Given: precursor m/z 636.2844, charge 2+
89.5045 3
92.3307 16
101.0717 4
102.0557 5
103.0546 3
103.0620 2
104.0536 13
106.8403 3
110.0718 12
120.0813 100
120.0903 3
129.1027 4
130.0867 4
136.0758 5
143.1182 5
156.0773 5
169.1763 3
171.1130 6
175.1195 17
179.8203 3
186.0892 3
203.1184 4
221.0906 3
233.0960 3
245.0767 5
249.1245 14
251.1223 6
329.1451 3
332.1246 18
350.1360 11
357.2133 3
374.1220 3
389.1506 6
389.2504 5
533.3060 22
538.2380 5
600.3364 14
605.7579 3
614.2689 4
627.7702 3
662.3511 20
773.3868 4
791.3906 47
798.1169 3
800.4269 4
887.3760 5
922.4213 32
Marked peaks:
175.1195 → y1
389.2504 → y3
533.3060 → y5
662.3511 → y6
791.3906 → y7
350.1360 → b3
773.3868 → y7-H2O
332.1246 → b3-H2O
627.7702 → p-NH3(2+)
102.0557 → immonium E
104.0536 → immonium M
120.0813 → immonium F
Potential peptides:
1. DSFMEEGSTLR | almost certain, 99%
Chemical formula: C52H82N14O21S
Calculated monoisotopic mass: 1270.5500 Da
Mass error: +3.4 ppm
Matched intensity: 56%
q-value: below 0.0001
Protein: Inositol 1,4,5-trisphosphate-gated calcium channel ITPR2 (Itpr2, Q9Z329)
Location: 1686-1696
Order taken from the database: D1-F3, G7-S8, T9-L10

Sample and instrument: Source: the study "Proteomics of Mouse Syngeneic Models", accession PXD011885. Origin (species): Mus musculus. Experimental condition: strain: EL4; tumor type: T cell lymphoma; extract: membrane-enriched fraction. Enzymatic digestion was performed using trypsin. Mass spectrometer Q Exactive, fragmentation HCD.